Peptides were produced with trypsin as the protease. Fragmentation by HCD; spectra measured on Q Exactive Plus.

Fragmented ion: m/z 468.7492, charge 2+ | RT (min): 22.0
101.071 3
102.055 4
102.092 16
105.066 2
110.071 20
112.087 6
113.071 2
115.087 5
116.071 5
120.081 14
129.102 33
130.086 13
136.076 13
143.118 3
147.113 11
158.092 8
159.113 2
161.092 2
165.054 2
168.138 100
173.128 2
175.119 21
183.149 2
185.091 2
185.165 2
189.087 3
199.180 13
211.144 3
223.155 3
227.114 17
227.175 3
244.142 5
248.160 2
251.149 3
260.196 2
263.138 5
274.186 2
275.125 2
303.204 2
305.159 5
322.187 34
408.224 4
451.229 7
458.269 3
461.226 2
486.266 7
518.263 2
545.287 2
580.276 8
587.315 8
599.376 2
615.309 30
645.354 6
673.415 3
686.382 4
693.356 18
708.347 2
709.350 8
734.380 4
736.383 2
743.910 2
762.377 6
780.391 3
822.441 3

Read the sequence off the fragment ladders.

Charge 2+ and m/z 468.7492 put the neutral mass of the precursor at 935.484 Da.

y series read C-terminus first; origin at water plus a proton (19.018):
y1 175.119: +156.101 = R
y2 322.187: +147.068 = F
y3 451.229: +129.042 = E
y5 693.356: +242.127 = maybe E + L/I, or K + N; order not shown
y6 780.391: +87.035 = S
End of the y ladder to MH+: 156.10 = R

b ladder from the N-terminus, baseline proton = 1.007:
b2 244.142: +243.135 = maybe D + K, or R + S; order not shown
b4 486.266: +242.124 = maybe E + L/I, or K + N; order not shown
b5 615.309: +129.043 = E
b6 762.377: +147.068 = F
Delta mass, final b ion to full peptide (MH+ minus water): 156.10 = R

So far the sequence reads RS<242.124>EFR, with masses in place of the unread parts.

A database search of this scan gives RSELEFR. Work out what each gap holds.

242.124 Da is EL, whose residues add up to 242.127.
Whole peptide: calculated 935.482 Da, measured 935.484.

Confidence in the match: probable
Ion assignments:
ion	m/z
imm. E	102.055
imm. R-NH3	112.087
imm. F	120.081
y1-NH3	158.092
y1	175.119
b2-NH3	227.114
b2	244.142
y2-NH3	305.159
y2	322.187
y3	451.229
a4	458.269
b4	486.266
a5	587.315
b5	615.309
y5	693.356
a6	734.380
b6	762.377
y6	780.391